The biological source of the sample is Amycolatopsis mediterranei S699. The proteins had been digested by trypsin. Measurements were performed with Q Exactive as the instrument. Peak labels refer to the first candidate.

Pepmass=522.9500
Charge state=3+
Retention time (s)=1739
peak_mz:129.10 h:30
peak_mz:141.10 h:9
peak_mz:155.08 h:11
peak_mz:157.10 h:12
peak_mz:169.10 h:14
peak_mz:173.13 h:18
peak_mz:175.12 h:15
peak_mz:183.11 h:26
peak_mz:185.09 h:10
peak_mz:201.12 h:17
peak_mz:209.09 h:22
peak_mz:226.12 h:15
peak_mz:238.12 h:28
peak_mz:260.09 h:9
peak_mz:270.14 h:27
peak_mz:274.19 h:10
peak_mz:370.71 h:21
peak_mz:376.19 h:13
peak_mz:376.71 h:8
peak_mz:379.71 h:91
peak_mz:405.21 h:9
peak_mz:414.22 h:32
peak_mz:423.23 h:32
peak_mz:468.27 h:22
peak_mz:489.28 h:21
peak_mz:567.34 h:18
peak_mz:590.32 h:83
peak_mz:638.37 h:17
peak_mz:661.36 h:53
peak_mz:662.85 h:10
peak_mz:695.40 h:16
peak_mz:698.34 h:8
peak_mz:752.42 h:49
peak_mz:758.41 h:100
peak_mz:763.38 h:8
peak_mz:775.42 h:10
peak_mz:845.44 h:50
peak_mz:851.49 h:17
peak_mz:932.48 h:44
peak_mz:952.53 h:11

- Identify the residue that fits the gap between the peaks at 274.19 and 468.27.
  Observed difference: 194.08. Matching residue: histidine (H) with carbamidomethylation. Residue mass: 194.08.

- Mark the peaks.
  175.12 = y1, 226.12 = b2-NH3, 274.19 = y2, 376.71 = y6²⁺, 468.27 = y3, 567.34 = y4, 638.37 = y5, 662.85 = y12²⁺, 698.34 = b7-H2O, 752.42 = y6, 851.49 = y7, 952.53 = y8

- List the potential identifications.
  - NKDGSLTVNAVH[Carbamidomethyl]VR: 90%

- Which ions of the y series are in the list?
  y1, y2, y3, y4, y5, y6, y7, y8 and y12.

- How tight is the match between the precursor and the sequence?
  The mass error is +0.5 ppm, as the calculated m/z is 522.9497.

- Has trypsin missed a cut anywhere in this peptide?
  1, namely after K2.